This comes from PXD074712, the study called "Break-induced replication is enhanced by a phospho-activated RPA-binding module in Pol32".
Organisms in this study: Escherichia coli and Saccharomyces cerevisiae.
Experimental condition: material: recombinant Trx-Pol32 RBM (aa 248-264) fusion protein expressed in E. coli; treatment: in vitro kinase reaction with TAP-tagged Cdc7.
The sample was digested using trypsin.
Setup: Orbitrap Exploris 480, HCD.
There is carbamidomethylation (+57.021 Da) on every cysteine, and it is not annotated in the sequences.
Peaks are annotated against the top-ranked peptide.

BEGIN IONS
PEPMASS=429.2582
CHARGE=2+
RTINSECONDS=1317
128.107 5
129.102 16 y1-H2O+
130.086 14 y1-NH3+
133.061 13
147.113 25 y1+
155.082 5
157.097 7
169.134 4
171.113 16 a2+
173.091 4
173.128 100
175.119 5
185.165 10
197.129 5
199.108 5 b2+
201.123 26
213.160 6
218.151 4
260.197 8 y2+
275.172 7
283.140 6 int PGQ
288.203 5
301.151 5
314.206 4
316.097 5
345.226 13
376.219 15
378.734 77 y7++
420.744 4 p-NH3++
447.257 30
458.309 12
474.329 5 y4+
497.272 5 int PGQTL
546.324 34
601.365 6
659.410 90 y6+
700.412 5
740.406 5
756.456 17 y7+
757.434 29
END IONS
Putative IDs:
#1 TPGQTLLK (confidence 98%)
Mods: none
Elemental formula: C38H68N10O12
Precursor mass error: +0.0 ppm
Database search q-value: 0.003
Protein: Spermidine N(1)-acetyltransferase (speG, P0A952)
Residues: 175-182
Measured neutral mass: 856.502 Da